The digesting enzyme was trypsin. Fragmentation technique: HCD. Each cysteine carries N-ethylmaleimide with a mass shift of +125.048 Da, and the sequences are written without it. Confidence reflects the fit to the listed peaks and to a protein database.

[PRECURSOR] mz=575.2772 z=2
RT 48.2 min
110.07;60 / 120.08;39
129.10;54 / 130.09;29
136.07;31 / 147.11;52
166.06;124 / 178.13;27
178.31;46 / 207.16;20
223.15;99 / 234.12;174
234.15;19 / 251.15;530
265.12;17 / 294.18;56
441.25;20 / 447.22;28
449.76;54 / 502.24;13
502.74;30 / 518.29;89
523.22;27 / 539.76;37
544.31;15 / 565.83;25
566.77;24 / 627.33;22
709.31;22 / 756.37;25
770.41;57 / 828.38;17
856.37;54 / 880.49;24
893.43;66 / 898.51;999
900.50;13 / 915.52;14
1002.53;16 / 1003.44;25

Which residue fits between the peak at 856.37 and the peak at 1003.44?
A gap of 147.07 fits phenylalanine (F), residue mass 147.07.

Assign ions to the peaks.
ion	m/z
imm(H)	110.07
imm(F)	120.08
y1-H2O	129.10
y1-NH3	130.09
y1	147.11
y2	294.18
y3	441.25
y6 2+	447.22
y7-H2O 2+	502.24
y7-NH3 2+	502.74
b5	523.22
y8 2+	539.76
precursor-NH3 2+	566.77
y4	627.33
b6	709.31
y5	756.37
a7	828.38
b7	856.37
y6	893.43
b8	1003.44

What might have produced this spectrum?
1) AGQHEWFFK - very strong, 99%

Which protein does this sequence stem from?
RHTO0S28e00584g1_1 (RHTO0S_28e00584g, A0A061BRA2, Rhodotorula toruloides), residues 410 to 418; number of other genes with the same peptide: 2.

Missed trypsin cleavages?
No missed cleavages.

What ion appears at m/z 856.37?
The peak at m/z 856.37 comes from b7, that is, the first 7 residues (AGQHEWF), charge 1+.